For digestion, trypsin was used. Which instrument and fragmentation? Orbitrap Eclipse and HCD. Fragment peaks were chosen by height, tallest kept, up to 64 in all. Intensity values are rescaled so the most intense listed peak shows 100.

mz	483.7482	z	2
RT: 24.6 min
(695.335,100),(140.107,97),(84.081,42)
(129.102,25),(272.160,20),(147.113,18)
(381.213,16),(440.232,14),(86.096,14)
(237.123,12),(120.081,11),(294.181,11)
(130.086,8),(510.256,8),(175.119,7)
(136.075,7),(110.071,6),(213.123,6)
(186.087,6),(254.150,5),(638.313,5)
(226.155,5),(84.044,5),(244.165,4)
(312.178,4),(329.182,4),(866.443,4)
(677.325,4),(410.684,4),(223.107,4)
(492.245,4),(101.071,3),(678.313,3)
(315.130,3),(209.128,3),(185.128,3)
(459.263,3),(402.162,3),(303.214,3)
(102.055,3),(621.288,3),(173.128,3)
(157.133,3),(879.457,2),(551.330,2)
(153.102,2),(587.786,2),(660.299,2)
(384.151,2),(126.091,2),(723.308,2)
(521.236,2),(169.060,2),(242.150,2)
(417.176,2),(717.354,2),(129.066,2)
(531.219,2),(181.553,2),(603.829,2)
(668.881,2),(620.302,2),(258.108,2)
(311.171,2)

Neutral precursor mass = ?
Neutral mass: 965.482 Da; formula: (m/z − 1.00728) × 2.

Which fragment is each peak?
84.044: imm E-H2O, 84.081: imm K-NH3, 101.071: imm Q, 102.055: imm E, 120.081: imm F, 129.102: y1-H2O, 130.086: y1-NH3, 147.113: y1, 186.087: internal GQ, 242.150: internal K[Propionyl]G, 244.165: a2, 254.150: b2-H2O, 258.108: internal QE, 272.160: b2, 294.181: y2, 311.171: b3-H2O, 315.130: internal GQE, 329.182: b3, 381.213: y3, 402.162: internal GQES, 440.232: y7^2, 492.245: y4-H2O, 510.256: y4, 620.302: y5-H2O, 621.288: y5-NH3, 638.313: y5, 677.325: y6-H2O, 678.313: y6-NH3, 695.335: y6, 879.457: y7

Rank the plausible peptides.
SK[Propionyl]GQESFK [90%]

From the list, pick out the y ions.
y1, y2, y3, y4, y5, y6 and y7.

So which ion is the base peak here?
What appears at m/z 695.335 is y6, namely the last 6 residues (GQESFK), charge 1+.

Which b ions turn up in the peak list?
b2 and b3.